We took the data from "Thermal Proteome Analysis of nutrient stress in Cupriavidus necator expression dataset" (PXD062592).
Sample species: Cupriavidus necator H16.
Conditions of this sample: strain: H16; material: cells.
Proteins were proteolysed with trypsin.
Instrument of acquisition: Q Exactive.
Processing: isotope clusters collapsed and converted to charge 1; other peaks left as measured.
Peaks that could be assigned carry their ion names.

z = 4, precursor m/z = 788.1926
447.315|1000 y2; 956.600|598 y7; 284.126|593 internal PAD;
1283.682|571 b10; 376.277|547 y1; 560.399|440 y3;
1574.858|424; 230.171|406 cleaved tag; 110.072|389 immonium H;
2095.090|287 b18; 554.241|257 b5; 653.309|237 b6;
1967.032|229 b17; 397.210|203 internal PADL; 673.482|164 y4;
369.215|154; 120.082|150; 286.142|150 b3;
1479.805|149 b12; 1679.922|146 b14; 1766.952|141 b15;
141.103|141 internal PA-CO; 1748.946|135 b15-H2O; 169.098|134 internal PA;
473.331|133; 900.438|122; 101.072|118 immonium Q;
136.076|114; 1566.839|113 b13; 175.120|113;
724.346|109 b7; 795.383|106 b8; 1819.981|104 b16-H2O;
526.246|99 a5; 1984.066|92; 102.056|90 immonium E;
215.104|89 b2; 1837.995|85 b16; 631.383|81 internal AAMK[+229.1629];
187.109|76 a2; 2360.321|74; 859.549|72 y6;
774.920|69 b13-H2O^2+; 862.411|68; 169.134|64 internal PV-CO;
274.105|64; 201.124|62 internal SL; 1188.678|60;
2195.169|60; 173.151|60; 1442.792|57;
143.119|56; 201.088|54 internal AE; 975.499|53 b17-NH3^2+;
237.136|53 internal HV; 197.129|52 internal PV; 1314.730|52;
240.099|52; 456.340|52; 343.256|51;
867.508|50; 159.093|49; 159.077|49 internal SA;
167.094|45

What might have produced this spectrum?
1. DVAMHVAAMK[+229.1629]PVSLSAEQVPADLIAK[+229.1629] [99%]